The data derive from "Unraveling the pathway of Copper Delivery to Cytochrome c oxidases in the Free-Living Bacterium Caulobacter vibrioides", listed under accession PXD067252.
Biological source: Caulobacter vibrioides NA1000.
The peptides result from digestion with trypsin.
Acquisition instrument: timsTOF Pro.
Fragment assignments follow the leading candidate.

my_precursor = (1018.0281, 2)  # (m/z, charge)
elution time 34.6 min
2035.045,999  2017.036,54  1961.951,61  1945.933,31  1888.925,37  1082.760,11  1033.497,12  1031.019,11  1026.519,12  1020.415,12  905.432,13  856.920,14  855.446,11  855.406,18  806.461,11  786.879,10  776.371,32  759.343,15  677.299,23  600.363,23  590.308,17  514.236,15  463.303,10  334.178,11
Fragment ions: 786.879: y(15)^2+ | 855.406: y(16)^2+ +H | 463.303: b(4) | 600.363: b(5) +H | 1888.925: b(18) | 2035.045: precursor
Match: VLLHHGTEAPFC(cam)GGLLGEK
Probability correct: 0.60
Other candidates: -
Observed mass: 2034.042 Da